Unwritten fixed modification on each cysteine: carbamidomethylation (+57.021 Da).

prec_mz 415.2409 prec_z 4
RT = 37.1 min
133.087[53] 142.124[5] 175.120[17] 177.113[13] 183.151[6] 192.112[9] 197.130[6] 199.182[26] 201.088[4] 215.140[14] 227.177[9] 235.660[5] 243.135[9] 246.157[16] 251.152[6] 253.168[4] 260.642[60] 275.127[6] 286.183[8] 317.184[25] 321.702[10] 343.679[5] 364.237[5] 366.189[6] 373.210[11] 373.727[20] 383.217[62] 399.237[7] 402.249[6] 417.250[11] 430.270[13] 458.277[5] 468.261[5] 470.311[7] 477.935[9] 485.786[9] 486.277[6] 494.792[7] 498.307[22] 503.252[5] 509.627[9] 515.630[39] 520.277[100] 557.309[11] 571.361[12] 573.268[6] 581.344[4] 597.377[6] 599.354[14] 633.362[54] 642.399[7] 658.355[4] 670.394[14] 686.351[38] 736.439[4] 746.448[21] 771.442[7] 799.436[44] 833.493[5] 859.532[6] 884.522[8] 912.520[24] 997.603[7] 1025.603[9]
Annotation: y1 +R at 175.12; y2 +A at 246.16; y3 +H at 383.22; y3++ at 192.11; y4 +H at 520.28; y4++ at 260.64; y5 +I at 633.36; y5++ at 317.18; y6 +L at 746.45; y6++ at 373.73; y7 +L at 859.53; y7++ at 430.27; y8++ +E at 494.79; y12+++ at 477.94; y13+++ +L at 515.63; b2 +IL at 227.18; b4 +RD at 498.31; b5 +T at 599.35; b6 +A at 670.39; b7 +E at 799.44; b8 +L at 912.52; b9 +L at 1025.60; y3-NH3 at 366.19; y4-NH3 at 503.25; y8-H2O++ at 485.79; y8-NH3++ at 486.28; b5-H2O at 581.34; a2 at 199.18; a4 at 470.31; a5 at 571.36; a6 at 642.40; a7 at 771.44; a8 at 884.52; internal-AE at 201.09; internal-EL-CO at 215.14; internal-EL at 243.14; internal-IH at 251.15; internal-HH at 275.13; internal-LIH at 364.24
ID: ILRDTAELLIHHAR [99%]
Mods: none
Precursor error: -4.7 ppm
Observed mass: 1656.934 Da

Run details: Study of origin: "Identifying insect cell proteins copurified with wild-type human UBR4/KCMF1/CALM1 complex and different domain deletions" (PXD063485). The material is from Trichoplusia ni. Sample conditions: strain: High Five cells; material: purified recombinant human UBR4/KCMF1/CALM1 complex with copurified insect proteins; extract: HisTrap affinity and size-exclusion purification. Peptides were generated by digestion with trypsin. MS/MS on Orbitrap Exploris 480, fragmentation by HCD.